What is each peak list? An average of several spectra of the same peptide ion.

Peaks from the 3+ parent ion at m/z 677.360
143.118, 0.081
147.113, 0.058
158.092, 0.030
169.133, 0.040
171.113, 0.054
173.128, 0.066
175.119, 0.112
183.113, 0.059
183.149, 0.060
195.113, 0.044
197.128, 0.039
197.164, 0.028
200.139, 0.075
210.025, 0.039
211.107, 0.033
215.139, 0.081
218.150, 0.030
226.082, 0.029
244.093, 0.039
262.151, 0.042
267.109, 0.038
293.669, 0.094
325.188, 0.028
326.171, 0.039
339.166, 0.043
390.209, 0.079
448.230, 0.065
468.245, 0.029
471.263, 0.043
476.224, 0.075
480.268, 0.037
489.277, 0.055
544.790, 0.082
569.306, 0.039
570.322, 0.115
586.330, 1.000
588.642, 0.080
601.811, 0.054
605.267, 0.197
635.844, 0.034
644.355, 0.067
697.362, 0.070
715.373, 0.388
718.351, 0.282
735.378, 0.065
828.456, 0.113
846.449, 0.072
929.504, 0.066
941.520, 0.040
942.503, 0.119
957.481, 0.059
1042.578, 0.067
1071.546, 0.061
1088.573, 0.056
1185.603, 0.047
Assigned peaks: 586.330: y5, 715.373: y6, 718.351: b6, 605.267: b5, 942.503: y8, 828.456: y7, 175.119: y1, 293.669: y5^2, 544.790: b9^2, 390.209: y3, 476.224: b4, 846.449: b7, 697.362: y6-H2O, 448.230: a4, 1071.546: y9, 183.113: a2, 1088.573: b9, 489.277: y4, 601.811: b10^2, 471.263: y4-H2O, 339.166: b3, 262.151: y2, 169.133: int(PV-CO), 941.520: b8-H2O, 569.306: y5-NH3, 197.128: int(PV), 244.093: int(EN), 326.171: int(EPV), 267.109: int(HE), 480.268: b8^2, 211.107: b2, 158.092: y1-NH3, 226.082: int(EN-H2O), 325.188: int(PVQ)
Interpretation: Q[Gln->pyro-Glu]VQHELKLENIEPVQSR (99%)
Modified residues: cyclisation to pyroglutamate on Q1; Molecular formula: C88H144N26O29; Monoisotopic mass: 2029.0593 Da; Intensity explained: 74%; Species: Escherichia coli; Stretches of unproven order: Q1-V2

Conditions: Sample from Escherichia coli. For these spectra the fragmentation method was HCD.